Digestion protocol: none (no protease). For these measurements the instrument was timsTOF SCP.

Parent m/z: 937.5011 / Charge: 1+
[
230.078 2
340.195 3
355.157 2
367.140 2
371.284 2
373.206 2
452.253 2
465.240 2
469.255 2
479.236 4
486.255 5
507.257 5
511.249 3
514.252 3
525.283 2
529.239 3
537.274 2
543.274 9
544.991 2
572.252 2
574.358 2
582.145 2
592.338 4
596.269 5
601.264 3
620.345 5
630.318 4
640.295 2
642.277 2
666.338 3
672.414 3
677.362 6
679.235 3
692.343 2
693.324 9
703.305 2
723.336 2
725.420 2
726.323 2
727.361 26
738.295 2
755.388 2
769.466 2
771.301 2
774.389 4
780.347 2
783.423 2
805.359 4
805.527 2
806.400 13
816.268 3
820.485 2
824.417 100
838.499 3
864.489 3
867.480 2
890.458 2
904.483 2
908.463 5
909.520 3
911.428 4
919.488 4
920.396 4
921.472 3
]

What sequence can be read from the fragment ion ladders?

The precursor's neutral mass is 936.494 Da, given m/z 937.5011 and charge 1+.

From a start of water plus a proton (19.018), the y ions read from the C-terminal end:
y? 486.255: +467.237 = a gap (residues unknown)
y? 543.274: +57.019 = G
y? 630.318: +87.044 = S
y? 727.361: +97.043 = P
y? 824.417: +97.056 = P
Last y ion to MH+: 113.08 = L/I

Reading the b ions from the N-terminus, with a proton (1.007) as the start:
b? 452.253: +451.246 = a gap (residues unknown)
b? 620.345: +168.092 = a gap consistent with A + P
b? 677.362: +57.017 = G
b? 806.400: +129.038 = E
Last b -> MH+ - H2O (whole peptide): 113.09 = L/I

That gives LPPSG[168.092 Da]GEL; these steps do not settle the rest. L stands for leucine or isoleucine, which have the same mass.

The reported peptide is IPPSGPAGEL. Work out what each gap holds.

- PA: calculated 168.090, observed 168.092
Peptide mass: 936.492 Da (calculated).

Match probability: 99%
Explained peaks:
y5 486.26
y6 543.27
y7 630.32
y8 727.36
y9 824.42
b5 452.25
b7 620.35
b8 677.36
b9 806.40
y6-H2O 525.28
a7 592.34
precursor-H2O 919.49
int PAGE 355.16
int PPSGPA 507.26